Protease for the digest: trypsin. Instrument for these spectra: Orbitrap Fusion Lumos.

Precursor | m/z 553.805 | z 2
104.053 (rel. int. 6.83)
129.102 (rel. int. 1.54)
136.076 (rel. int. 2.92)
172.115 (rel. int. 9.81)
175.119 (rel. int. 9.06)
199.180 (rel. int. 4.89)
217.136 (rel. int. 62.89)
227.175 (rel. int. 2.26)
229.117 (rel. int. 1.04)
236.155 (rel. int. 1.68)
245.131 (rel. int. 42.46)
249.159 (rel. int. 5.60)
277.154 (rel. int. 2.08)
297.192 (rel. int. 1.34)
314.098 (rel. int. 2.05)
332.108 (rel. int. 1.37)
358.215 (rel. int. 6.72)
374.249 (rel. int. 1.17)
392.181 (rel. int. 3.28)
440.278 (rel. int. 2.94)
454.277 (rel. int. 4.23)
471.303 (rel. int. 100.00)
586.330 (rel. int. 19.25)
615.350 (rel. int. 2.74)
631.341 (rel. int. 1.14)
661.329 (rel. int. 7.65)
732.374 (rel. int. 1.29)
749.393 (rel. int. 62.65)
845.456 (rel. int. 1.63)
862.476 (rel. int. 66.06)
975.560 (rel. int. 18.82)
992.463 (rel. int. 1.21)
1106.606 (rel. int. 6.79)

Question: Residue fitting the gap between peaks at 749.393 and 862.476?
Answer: Difference 113.083, in line with leucine or isoleucine (L/I) (residue mass 113.084).

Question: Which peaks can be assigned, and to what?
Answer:
mz,ion
175.12,y1+ +R
374.25,y3+ +AK
471.30,y4+ +P
236.16,y4++
586.33,y5+ +D
749.39,y6+ +Y
862.48,y7+ +I
975.56,y8+ +L
245.13,b2+ +ML
358.22,b3+ +I
454.28,y4-NH3+
845.46,y7-NH3+
217.14,a2+
1106.61,precursor+
199.18,internal-LI-CO
227.18,internal-LI
249.16,internal-IY-CO
277.15,internal-IY
297.19,internal-PAK
392.18,internal-IYD
104.05,imm(M)
136.08,imm(Y)

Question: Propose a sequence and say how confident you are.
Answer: MLIYDPAKR, probability 99%

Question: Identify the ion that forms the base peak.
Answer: The peak at m/z 471.303 is the ion y4+, which here means the last 4 residues (PAKR), charge 1+.

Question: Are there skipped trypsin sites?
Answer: 1: after K8.

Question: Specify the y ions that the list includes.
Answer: y1, y3, y4, y5, y6, y7 and y8.

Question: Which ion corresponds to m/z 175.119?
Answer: The identity of the m/z 175.119 peak is y1+: the last residue (R), charge 1+.